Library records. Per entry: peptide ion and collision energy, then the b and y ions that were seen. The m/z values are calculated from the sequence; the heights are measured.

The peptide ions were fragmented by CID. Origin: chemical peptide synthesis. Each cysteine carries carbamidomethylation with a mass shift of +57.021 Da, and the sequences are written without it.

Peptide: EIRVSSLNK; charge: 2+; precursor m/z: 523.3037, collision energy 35
458.782 -- 999 = y8++
785.452 -- 312 = b7
899.495 -- 237 = b8
261.156 -- 75 = y2
672.367 -- 51 = b6
647.372 -- 49 = y6
585.336 -- 39 = b5
399.235 -- 37 = b3
548.304 -- 33 = y5
450.251 -- 32 = b8++
803.473 -- 27 = y7
498.303 -- 24 = b4
461.272 -- 22 = y4
374.240 -- 20 = y3
402.240 -- 19 = y7++
243.134 -- 13 = b2
916.557 -- 7 = y8
393.229 -- 5 = b7++
293.171 -- 2 = b5++
231.140 -- 2 = y4++
147.113 -- 1 = y1
324.190 -- 1 = y6++

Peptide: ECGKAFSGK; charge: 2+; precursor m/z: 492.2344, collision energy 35
475.197 -- 999 = b4
427.713 -- 514 = y8++
438.235 -- 243 = y4
694.388 -- 232 = y7
509.272 -- 181 = y5
637.367 -- 148 = y6
347.102 -- 119 = b3
347.155 -- 119 = b6++
347.698 -- 119 = y7++
291.166 -- 119 = y3
390.671 -- 117 = b7++
290.081 -- 82 = b2
837.356 -- 76 = b8
147.113 -- 72 = y1
693.302 -- 66 = b6
204.134 -- 66 = y2
419.182 -- 46 = b8++
780.334 -- 31 = b7
319.187 -- 30 = y6++
854.419 -- 28 = y8
546.234 -- 26 = b5
255.140 -- 24 = y5++
238.102 -- 23 = b4++
219.621 -- 22 = y4++

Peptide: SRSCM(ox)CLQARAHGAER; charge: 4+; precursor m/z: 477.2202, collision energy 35
498.260 -- 999 = y9++
434.231 -- 554 = y8++
554.802 -- 385 = y10++
554.913 -- 385 = y14+++
634.817 -- 299 = y11++
432.220 -- 284 = y4
456.180 -- 273 = b7++
555.728 -- 258 = b9++
399.638 -- 164 = b6++
798.269 -- 141 = b6
669.297 -- 120 = b11++
638.238 -- 111 = b5
577.921 -- 101 = b15+++
492.220 -- 97 = b12+++
398.712 -- 86 = y7++
491.203 -- 82 = b4
370.204 -- 69 = y10+++
446.534 -- 63 = b11+++
319.623 -- 60 = b5++
332.509 -- 50 = y9+++
708.335 -- 38 = y12++
175.119 -- 37 = y1
520.210 -- 36 = b8++
640.316 -- 32 = y6
304.162 -- 31 = y2
569.279 -- 30 = y5
244.140 -- 29 = b2
320.662 -- 27 = y6++
911.353 -- 26 = b7
633.779 -- 26 = b10++
285.143 -- 25 = y5++
525.903 -- 22 = y13+++
375.199 -- 20 = y3
246.105 -- 19 = b4++
737.827 -- 17 = b12++
534.906 -- 16 = b14+++
472.559 -- 13 = y12+++
331.172 -- 13 = b3
266.144 -- 10 = y7+++
216.614 -- 10 = y4++
422.855 -- 9 = b10+++
766.337 -- 4 = b13++
796.417 -- 4 = y7
801.856 -- 3 = b14++
788.350 -- 2 = y13++
1039.412 -- 2 = b8
867.454 -- 1 = y8
166.090 -- 1 = b3++
188.103 -- 1 = y3++

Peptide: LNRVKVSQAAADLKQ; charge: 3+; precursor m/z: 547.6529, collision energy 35
747.941 -- 999 = b14++
627.352 -- 906 = b12++
388.255 -- 282 = y3
683.894 -- 248 = b13++
498.801 -- 152 = b9++
242.156 -- 103 = b4++
483.304 -- 89 = b4
645.357 -- 85 = y6
710.467 -- 78 = b6
716.394 -- 70 = y7
569.838 -- 69 = b11++
503.282 -- 69 = y4
574.320 -- 60 = y5
611.399 -- 54 = b5
355.737 -- 51 = b6++
534.320 -- 46 = b10++
384.235 -- 37 = b3
463.283 -- 34 = b8++
275.171 -- 28 = y2
399.253 -- 21 = b7++
1253.696 -- 17 = b12
925.558 -- 17 = b8
797.499 -- 17 = b7
466.246 -- 16 = y9++
931.484 -- 15 = y9
764.434 -- 11 = y14++
422.730 -- 11 = y8++
1366.780 -- 10 = b13
1067.632 -- 10 = b10
996.595 -- 9 = b9
579.828 -- 9 = y11++
707.412 -- 9 = y13++
228.134 -- 8 = b2
306.203 -- 7 = b5++
844.452 -- 7 = y8
1138.669 -- 6 = b11
323.182 -- 5 = y6++
1030.553 -- 3 = y10
252.145 -- 2 = y4++

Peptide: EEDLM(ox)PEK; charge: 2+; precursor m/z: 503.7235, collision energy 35
373.208 -- 999 = y3
520.244 -- 479 = y4
374.119 -- 177 = b3
748.355 -- 100 = y6
487.203 -- 78 = b4
634.239 -- 44 = b5
633.328 -- 39 = y5
259.092 -- 20 = b2
276.155 -- 16 = y2
147.113 -- 15 = y1
860.334 -- 8 = b7
317.167 -- 5 = y5++
439.202 -- 4 = y7++
731.292 -- 3 = b6

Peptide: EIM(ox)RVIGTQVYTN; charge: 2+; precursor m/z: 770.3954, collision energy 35
758.423 -- 999 = b6
704.369 -- 665 = b12++
1143.619 -- 652 = b10
916.492 -- 548 = b8
645.339 -- 410 = b5
624.299 -- 390 = y5
1306.682 -- 330 = b11
1044.551 -- 320 = b9
782.368 -- 306 = y7
397.172 -- 288 = y3
895.452 -- 248 = y8
653.845 -- 237 = b11++
815.444 -- 167 = b7
725.346 -- 146 = y6
496.240 -- 109 = y4
234.108 -- 86 = y2
572.313 -- 81 = b10++
649.332 -- 54 = y11++
1150.621 -- 30 = y10
546.270 -- 29 = b4
522.779 -- 27 = b9++
994.520 -- 26 = y9
1407.730 -- 13 = b12
390.169 -- 9 = b3
1297.657 -- 9 = y11
408.226 -- 3 = b7++
243.134 -- 3 = b2
1410.741 -- 2 = y12

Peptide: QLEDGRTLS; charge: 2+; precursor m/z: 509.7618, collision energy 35
457.241 -- 999 = b8++
648.331 -- 872 = y6
777.374 -- 819 = y7
533.304 -- 606 = y5
242.150 -- 256 = b2
371.193 -- 207 = b3
389.190 -- 176 = y7++
890.458 -- 118 = y8
476.283 -- 107 = y4
400.698 -- 85 = b7++
486.219 -- 83 = b4
320.182 -- 65 = y3
219.134 -- 58 = y2
699.342 -- 49 = b6
445.733 -- 44 = y8++
800.390 -- 38 = b7
913.474 -- 34 = b8
543.241 -- 26 = b5
324.669 -- 14 = y6++
350.175 -- 11 = b6++